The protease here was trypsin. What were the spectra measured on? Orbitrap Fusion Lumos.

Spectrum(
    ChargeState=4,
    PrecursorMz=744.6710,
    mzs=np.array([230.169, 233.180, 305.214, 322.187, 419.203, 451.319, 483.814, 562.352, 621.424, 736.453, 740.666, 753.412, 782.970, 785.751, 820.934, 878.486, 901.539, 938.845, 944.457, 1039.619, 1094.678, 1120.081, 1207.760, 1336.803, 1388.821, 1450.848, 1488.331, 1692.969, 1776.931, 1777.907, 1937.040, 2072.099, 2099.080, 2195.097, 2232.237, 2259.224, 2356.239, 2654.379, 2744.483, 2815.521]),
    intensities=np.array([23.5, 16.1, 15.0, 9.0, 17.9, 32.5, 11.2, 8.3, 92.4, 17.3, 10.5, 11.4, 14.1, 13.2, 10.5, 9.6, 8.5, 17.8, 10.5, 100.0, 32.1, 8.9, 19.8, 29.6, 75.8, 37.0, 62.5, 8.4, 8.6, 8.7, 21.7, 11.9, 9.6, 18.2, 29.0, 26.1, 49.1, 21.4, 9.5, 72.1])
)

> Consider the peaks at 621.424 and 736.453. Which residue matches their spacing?
gap=115.029; residue=aspartate (D); residue mass=115.027

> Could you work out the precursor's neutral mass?
2974.655 Da, from (m/z − 1.00728) × 4.

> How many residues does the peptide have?
Length: 18 residues.

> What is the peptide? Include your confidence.
[TMTpro]-K[TMTpro]AGTQIENIEEDFRDGLK[TMTpro]
Certainty: very strong

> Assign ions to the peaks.
- tag ion, 305.214
- internal-DFR, 419.203
- y1, 451.319
- b4^2+, 483.814
- y3, 621.424
- y4, 736.453
- b15^3+, 785.751
- y6, 1039.619
- b5, 1094.678
- y17^2+, 1120.081
- b6, 1207.760
- b7, 1336.803
- b8, 1450.848
- parent^2+, 1488.331
- b10, 1692.969
- b12, 1937.040

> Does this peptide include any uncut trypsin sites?
2 in total, after K1 and R14.

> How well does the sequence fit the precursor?
Error in ppm: +0.1 (calculated m/z 744.6709).

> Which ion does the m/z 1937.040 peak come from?
The peak at m/z 1937.040 is b12: the first 12 residues (KAGTQIENIEED), charge 1+.

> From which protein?
Alpha-actinin-1 (Actn1, Q7TPR4), residues 47 to 64.